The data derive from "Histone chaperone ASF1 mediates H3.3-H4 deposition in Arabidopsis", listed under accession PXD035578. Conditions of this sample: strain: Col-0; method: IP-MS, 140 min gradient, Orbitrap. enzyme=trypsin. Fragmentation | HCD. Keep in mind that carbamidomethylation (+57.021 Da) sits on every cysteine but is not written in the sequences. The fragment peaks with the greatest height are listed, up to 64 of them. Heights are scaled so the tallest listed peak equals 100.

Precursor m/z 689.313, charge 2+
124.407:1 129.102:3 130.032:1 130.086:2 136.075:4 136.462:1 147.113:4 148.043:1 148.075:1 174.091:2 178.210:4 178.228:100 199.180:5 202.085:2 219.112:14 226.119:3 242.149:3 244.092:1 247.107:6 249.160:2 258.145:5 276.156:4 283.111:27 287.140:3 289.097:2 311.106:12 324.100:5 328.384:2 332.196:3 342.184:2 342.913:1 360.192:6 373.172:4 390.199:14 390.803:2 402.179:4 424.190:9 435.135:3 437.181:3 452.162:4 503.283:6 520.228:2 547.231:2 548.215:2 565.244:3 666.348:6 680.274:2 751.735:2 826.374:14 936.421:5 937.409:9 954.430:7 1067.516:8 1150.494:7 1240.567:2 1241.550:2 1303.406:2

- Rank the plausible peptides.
  M[+15.9949]YLQCYINEK
Estimated confidence: near certain, 99%
Competing matches: none

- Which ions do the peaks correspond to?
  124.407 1 unknown
129.102 3 y1-18
130.032 1 unknown
130.086 2 y1-17
136.075 4 imm(Y)
136.462 1 unknown
147.113 4 y1
148.043 1 unknown
148.075 1 unknown
174.091 2 unknown
178.210 4 unknown
178.228 100 unknown
199.180 5 unknown
202.085 2 unknown
219.112 14 unknown
226.119 3 unknown
242.149 3 unknown
244.092 1 unknown
247.107 6 b2-64
249.160 2 unknown
258.145 5 y2-18
276.156 4 y2
283.111 27 a2
287.140 3 unknown
289.097 2 unknown
311.106 12 b2
324.100 5 unknown
328.384 2 unknown
332.196 3 unknown
342.184 2 unknown
342.913 1 unknown
360.192 6 b3-64
373.172 4 y3-17
390.199 14 y3
390.803 2 unknown
402.179 4 internal LQC
424.190 9 b3
435.135 3 unknown
437.181 3 unknown
452.162 4 internal QCY
503.283 6 y4
520.228 2 unknown
547.231 2 unknown
548.215 2 unknown
565.244 3 internal YLQC
666.348 6 y5
680.274 2 unknown
751.735 2 unknown
826.374 14 y6
936.421 5 y7-18
937.409 9 y7-17
954.430 7 y7
1067.516 8 y8
1150.494 7 unknown
1240.567 2 unknown
1241.550 2 unknown
1303.406 2 unknown